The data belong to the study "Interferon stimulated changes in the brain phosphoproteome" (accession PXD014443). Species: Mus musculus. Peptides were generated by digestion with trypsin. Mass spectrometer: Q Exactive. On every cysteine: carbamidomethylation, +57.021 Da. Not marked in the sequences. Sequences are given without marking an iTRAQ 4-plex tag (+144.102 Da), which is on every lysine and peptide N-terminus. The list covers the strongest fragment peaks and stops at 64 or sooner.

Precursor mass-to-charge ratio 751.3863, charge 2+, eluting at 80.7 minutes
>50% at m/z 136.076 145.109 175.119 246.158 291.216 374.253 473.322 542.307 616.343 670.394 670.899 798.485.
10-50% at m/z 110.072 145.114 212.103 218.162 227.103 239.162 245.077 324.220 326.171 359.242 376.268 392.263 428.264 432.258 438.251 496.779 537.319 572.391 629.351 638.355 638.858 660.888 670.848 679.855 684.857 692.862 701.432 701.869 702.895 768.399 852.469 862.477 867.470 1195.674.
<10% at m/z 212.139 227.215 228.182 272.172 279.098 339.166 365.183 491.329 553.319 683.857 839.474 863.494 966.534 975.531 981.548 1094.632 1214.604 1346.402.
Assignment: TIS(+79.97)NPEVVM(+15.99)K (99%)
Elemental formula: C56[13C]6H109N14[15N]2O22PS
Mass error: +5.2 ppm
Bond coverage: 6 of 9
From protein: Afadin (Afdn, Q9QZQ1)
Residues: 214-223
Organism: Mus musculus
Order not fixed by the main ion series: S3-N4, P5-V7
Explained peaks:
* 145.109 = whole tag
* 218.162 = a1
* 246.158 = b1
* 291.216 = y1
* 326.171 = PEV internal
* 359.242 = b2
* 374.253 = y2-CH4SO
* 428.264 = b3-H3PO4
* 438.251 = y2
* 473.322 = y3-CH4SO
* 537.319 = y3
* 542.307 = b4-H3PO4
* 572.391 = y4-CH4SO
* 701.432 = y5-CH4SO
* 768.399 = b6-H3PO4
* 798.485 = y6-CH4SO
* 862.477 = y6
* 867.470 = b7-H3PO4
* 966.534 = b8-H3PO4